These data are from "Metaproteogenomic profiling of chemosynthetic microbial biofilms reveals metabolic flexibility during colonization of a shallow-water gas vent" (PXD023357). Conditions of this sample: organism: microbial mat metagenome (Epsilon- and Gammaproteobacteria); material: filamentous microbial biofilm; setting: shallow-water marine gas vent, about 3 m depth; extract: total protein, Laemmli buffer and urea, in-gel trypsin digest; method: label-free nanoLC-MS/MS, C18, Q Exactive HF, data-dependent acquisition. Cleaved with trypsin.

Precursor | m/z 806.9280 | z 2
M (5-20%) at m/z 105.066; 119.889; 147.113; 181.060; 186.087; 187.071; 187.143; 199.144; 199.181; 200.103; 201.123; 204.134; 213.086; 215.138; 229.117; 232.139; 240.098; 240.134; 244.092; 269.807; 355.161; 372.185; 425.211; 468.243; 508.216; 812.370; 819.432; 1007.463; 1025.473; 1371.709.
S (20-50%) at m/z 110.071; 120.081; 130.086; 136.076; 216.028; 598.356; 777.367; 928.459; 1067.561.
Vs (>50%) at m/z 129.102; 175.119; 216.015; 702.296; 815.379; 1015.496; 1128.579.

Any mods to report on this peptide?
Yes, the peptide carries carbamidomethylation on C13.

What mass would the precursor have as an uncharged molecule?
Take the m/z, subtract 1.00728, multiply what remains by 2, and you get 1611.841 Da.

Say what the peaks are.
147.113 → y1
204.134 → y2
508.216 → y5
702.296 → y7
815.379 → y8
928.459 → y9
1015.496 → y10
1128.579 → y11
372.185 → b3
598.356 → b5
129.102 → y1-H2O
130.086 → y1-NH3
355.161 → b3-NH3
468.243 → b4-NH3
110.071 → immonium H

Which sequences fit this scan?
* KNEIISIIGHSGC[Carbamidomethyl]GK (confidence 0.99)

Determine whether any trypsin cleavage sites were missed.
1, namely after K1.

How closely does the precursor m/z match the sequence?
Theoretical m/z 806.9274; mass error +0.7 ppm.

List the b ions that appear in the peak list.
b3 and b5.

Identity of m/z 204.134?
For m/z 204.134, the assignment is y2: the last 2 residues (GK), charge 1+.